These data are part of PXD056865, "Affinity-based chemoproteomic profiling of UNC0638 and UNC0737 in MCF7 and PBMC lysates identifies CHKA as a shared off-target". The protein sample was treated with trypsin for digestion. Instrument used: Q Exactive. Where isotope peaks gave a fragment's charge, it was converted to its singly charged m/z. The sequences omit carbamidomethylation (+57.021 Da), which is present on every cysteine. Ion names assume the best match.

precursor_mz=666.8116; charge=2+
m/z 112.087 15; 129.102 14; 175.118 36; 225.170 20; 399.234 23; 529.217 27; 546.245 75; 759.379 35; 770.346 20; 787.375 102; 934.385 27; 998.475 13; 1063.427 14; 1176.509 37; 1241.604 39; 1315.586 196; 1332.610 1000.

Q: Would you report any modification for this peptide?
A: No, nothing to report.

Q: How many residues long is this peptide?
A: 10 residues in total.

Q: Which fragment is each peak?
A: {"175.118": "y1", "546.245": "y4", "934.385": "y7", "1063.427": "y8", "1176.509": "y9", "399.234": "b3", "787.375": "b6", "998.475": "b8", "529.217": "y4-NH3", "770.346": "b6-NH3", "759.379": "a6", "1332.610": "parent", "112.087": "imm(R-NH3)"}

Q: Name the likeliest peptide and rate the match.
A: RLECVEPNCR (99%)